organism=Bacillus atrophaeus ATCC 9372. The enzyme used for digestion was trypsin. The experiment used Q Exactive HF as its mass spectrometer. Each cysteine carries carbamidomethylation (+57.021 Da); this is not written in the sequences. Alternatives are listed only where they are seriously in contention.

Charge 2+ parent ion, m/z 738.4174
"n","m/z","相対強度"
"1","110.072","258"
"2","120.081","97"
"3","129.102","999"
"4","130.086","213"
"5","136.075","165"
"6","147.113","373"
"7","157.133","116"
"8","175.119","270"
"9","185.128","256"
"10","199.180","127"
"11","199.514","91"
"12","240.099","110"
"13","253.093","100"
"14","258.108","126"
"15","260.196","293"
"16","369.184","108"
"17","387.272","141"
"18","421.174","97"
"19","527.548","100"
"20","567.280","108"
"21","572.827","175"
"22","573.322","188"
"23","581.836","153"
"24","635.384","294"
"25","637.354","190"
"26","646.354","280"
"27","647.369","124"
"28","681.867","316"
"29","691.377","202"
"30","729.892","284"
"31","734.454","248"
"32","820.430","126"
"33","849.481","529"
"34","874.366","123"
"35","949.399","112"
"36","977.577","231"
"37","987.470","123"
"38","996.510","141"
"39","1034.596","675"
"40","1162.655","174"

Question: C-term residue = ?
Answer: Residue: arginine (R).

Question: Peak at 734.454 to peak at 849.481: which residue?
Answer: Difference 115.027, in line with aspartate (D) (residue mass 115.027).

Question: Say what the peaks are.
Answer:
* 120.081 = imm F
* 157.133 = a2
* 175.119 = y1
* 185.128 = b2
* 240.099 = int. EQ-H2O
* 258.108 = int. EQ
* 387.272 = y3
* 572.827 = y10-H2O++
* 573.322 = y10-NH3++
* 581.836 = y10++
* 635.384 = y5
* 637.354 = y11-H2O++
* 646.354 = y11++
* 681.867 = y12++
* 729.892 = precursor-NH3++
* 734.454 = y6
* 849.481 = y7
* 977.577 = y8
* 1034.596 = y9
* 1162.655 = y10

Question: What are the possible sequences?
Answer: LAEQGKDVTFLVR
Estimated probability: 99%